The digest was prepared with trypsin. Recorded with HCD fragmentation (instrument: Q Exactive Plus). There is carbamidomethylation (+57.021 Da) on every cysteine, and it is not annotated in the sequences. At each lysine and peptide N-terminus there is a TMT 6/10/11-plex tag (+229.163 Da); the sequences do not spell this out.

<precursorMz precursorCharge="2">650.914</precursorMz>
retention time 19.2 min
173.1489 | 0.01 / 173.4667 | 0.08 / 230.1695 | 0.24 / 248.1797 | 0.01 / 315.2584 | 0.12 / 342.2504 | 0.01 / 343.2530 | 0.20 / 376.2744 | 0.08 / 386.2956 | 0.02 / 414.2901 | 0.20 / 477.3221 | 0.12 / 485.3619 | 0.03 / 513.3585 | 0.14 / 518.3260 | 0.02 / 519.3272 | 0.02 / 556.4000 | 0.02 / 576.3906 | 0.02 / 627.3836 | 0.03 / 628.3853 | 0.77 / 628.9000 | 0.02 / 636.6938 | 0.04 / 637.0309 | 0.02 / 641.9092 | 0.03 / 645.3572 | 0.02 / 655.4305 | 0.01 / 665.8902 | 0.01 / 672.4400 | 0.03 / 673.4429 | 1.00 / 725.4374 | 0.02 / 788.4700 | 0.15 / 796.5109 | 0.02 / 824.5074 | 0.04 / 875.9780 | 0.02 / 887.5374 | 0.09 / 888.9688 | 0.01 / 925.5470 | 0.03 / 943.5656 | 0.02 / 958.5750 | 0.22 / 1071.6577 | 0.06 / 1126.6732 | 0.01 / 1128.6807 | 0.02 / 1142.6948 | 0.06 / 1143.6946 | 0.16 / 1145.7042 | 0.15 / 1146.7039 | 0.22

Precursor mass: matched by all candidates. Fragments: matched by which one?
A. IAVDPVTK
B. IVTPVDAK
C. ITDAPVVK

A = IAVDPVTK. How many b and y ions match? 14 for A, 4 for B and 4 for C.

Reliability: 0.99
Annotation: 230.17 intact tag, 315.26 a1, 343.25 b1, 376.27 y1, 386.30 a2, 414.29 b2, 477.32 y2, 485.36 a3, 513.36 b3, 576.39 y3, 628.39 b4, 641.91 precursor-H2O(2+), 655.43 y4-H2O, 673.44 y4, 725.44 b5, 788.47 y5, 796.51 a6, 824.51 b6, 887.54 y6, 925.55 b7, 958.58 y7